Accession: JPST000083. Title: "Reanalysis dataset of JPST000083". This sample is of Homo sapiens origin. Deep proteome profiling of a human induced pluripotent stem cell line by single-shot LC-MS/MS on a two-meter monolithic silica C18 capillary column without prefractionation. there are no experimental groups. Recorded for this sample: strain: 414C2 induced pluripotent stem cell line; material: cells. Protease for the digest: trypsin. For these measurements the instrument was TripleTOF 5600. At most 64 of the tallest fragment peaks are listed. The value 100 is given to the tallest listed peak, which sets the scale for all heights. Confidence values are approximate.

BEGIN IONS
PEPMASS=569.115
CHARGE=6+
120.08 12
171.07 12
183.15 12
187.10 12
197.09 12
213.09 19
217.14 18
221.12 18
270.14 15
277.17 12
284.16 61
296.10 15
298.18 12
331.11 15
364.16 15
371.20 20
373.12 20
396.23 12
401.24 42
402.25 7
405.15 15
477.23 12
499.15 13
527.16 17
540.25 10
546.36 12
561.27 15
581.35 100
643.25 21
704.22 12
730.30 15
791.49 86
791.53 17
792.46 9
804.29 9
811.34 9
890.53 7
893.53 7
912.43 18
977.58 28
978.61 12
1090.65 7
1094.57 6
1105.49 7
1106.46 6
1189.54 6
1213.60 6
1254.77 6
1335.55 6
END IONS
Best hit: STLVC[Carbamidomethyl]PDC[Carbamidomethyl]GNVSVTFDPFC[Carbamidomethyl]YLSVPLPISHK, probability 90%
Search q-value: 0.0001
Protein: Ubiquitin carboxyl-terminal hydrolase 11 (USP11, P51784)
Position in protein: 464-493
Observed mass: 3408.646 Da
Peak annotations: 371.20 = y3, 581.35 = y5, 791.49 = y7, 890.53 = y8, 977.58 = y9, 1090.65 = y10, 401.24 = b4, 561.27 = b5, 171.07 = b2-18, 284.16 = b3-18, 373.12 = int(C[Carbamidomethyl]PD), 643.25 = int(PDC[Carbamidomethyl]GNV), 120.08 = imm(F)